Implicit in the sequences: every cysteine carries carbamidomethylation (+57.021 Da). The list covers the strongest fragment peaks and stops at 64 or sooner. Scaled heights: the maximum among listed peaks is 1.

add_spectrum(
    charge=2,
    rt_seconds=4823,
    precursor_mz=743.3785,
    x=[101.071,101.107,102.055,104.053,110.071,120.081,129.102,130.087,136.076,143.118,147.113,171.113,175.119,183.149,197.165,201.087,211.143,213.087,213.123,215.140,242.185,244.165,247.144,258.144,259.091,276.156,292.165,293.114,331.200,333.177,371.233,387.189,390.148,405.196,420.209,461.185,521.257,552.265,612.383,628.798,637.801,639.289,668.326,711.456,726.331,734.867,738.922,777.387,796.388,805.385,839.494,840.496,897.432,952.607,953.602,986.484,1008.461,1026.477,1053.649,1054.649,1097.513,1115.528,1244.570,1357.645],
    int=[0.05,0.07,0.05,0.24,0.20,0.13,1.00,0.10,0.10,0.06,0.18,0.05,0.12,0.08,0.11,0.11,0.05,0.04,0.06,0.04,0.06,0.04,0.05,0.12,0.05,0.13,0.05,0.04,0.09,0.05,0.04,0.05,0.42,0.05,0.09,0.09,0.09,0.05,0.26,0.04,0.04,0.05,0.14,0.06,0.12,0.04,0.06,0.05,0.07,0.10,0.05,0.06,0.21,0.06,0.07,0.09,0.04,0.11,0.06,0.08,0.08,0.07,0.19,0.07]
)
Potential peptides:
#1 KIEEFLSSFEEK (prob. 0.99)
PTMs: none
Molecular formula: C68H104N14O23
Theoretical neutral mass: 1484.7399 Da
Mass error: +1.7 ppm
Measured neutral mass: 1484.742 Da
Fragment matches: {"101.107": "a1", "102.055": "imm(E)", "120.081": "imm(F)", "129.102": "y1-H2O", "130.087": "y1-NH3", "147.113": "y1", "242.185": "b2", "258.144": "y2-H2O", "276.156": "y2", "371.233": "b3", "387.189": "y3-H2O", "405.196": "y3", "420.209": "y7^2", "552.265": "y4", "639.289": "y5", "726.331": "y6", "734.867": "precursor-NH3^2", "986.484": "y8", "1097.513": "y9-H2O", "1115.528": "y9", "1244.570": "y10", "1357.645": "y11"}

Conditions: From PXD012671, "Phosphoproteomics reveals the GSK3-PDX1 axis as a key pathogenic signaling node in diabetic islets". Species in the dataset: Homo sapiens and Mus musculus. Sample conditions: material: pancreatic islets. Protein cleavage by trypsin. Fragmentation was carried out by HCD, with Q Exactive as the instrument.